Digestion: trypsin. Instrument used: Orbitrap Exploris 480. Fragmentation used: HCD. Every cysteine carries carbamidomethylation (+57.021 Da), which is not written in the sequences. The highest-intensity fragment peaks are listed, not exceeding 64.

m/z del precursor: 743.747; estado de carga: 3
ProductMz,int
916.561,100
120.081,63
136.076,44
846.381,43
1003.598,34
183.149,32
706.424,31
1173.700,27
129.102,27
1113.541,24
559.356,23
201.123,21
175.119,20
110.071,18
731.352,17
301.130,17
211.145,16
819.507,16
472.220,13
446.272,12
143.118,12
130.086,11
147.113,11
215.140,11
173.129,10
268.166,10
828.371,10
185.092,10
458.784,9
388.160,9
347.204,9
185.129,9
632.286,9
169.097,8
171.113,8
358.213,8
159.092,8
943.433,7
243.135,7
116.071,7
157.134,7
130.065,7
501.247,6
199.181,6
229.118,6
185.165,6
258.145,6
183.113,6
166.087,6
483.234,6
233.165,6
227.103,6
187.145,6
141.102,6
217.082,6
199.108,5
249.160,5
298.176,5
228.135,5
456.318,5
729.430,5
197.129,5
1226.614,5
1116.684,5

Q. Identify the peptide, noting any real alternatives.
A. {"YHSLMVDPLGLSPLFIVTAR": 0.90}

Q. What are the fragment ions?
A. 916.561: y8 | 120.081: immonium F | 136.076: immonium Y | 846.381: b7 | 1003.598: y9 | 183.149: PL-CO internal | 706.424: y6 | 1173.700: y11 | 1113.541: b10 | 559.356: y5 | 201.123: SL internal | 175.119: y1 | 110.071: immonium H | 731.352: b6 | 301.130: b2 | 211.145: PL internal | 819.507: y7 | 472.220: b8++ | 446.272: y4 | 143.118: LG-CO internal | 173.129: SL-CO internal | 268.166: PLG internal | 828.371: b7-H2O | 185.092: SP internal | 458.784: y8++ | 388.160: b3 | 347.204: y3 | 632.286: b5 | 171.113: LG internal | 358.213: PLF internal | 943.433: b8 | 501.247: b4 | 258.145: GLS internal | 183.113: SL-H2O internal | 483.234: b4-H2O | 298.176: LSP internal | 1226.614: b11 | 1116.684: y10

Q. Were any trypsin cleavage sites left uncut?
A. No missed sites.

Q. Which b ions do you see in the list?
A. b2, b3, b4, b5, b6, b7, b8, b10 and b11.

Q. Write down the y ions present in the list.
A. y1, y3, y4, y5, y6, y7, y8, y9, y10 and y11.